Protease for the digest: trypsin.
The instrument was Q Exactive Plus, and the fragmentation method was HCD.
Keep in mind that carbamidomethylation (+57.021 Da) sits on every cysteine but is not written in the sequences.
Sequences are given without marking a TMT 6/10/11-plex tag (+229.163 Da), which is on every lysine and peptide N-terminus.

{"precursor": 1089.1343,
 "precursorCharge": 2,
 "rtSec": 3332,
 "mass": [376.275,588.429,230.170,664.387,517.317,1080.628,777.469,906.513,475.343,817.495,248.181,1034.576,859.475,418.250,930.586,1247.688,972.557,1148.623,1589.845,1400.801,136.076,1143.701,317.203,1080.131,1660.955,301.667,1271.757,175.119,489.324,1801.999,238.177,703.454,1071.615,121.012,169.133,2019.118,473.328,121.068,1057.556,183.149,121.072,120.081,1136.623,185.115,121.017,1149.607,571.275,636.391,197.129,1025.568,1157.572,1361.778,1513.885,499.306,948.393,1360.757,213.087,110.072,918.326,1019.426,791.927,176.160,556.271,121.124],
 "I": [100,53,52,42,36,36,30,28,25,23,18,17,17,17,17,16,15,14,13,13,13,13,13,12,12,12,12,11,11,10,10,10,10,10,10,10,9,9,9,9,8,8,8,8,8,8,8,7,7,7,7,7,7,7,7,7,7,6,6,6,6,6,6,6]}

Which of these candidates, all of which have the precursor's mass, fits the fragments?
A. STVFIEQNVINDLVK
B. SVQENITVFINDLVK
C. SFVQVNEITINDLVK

A
The b and y ion matches total 24 for A, 11 for B and 11 for C.

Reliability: firm
Peak labels: [(376.28, "y1"), (475.34, "y2"), (588.43, "y3"), (703.45, "y4"), (817.50, "y5"), (930.59, "y6"), (1143.70, "y8"), (1271.76, "y9"), (636.39, "y9(2+)"), (1400.80, "y10"), (1513.89, "y11"), (1660.96, "y12"), (317.20, "b1"), (418.25, "b2"), (517.32, "b3"), (664.39, "b4"), (777.47, "b5"), (906.51, "b6"), (1034.58, "b7"), (1148.62, "b8"), (1247.69, "b9"), (1360.76, "b10"), (1589.85, "b12"), (1802.00, "b14"), (499.31, "b3-18"), (489.32, "a3"), (1080.13, "parent-18(2+)"), (1080.63, "parent-17(2+)"), (120.08, "Imm-F"), (230.17, "whole tag")]